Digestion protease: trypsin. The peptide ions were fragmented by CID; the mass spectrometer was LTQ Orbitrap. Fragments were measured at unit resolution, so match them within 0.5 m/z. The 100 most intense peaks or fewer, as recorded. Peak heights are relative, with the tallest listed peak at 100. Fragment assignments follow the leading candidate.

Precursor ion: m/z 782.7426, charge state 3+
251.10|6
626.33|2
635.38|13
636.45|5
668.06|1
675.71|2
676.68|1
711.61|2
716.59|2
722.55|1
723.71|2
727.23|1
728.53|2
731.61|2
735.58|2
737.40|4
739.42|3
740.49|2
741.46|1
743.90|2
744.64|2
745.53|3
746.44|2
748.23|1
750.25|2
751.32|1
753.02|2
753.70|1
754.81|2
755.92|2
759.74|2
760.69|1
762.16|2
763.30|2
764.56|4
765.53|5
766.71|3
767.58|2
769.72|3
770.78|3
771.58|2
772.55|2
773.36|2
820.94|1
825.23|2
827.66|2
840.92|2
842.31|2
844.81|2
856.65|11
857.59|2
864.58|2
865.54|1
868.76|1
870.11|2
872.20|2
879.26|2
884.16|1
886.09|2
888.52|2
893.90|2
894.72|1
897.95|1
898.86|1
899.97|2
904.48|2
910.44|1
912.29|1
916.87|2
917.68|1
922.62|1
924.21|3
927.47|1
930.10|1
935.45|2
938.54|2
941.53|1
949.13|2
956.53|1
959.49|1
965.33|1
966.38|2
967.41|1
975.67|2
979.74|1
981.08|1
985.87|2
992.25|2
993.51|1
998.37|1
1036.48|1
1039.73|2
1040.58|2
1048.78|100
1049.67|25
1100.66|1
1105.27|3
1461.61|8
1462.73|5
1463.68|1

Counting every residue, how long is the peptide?
Number of residues: 20.

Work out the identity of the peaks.
y5 635.38
y18^2 1048.78
y19^2 +L 1105.27
y19^3 737.40
b2 +HL 251.10
b15^2 856.65
y18-H2O^2 1039.73
y5 13C 636.45

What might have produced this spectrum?
HLPTMLTSDLALRFDPVYEK (very strong)

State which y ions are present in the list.
y5, y18 and y19.

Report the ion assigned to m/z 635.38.
The m/z 635.38 peak is y5, meaning the last 5 residues (PVYEK), charge 1+.

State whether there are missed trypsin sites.
The chain stayed uncut after R13, which makes 1.

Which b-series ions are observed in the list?
b2 and b15.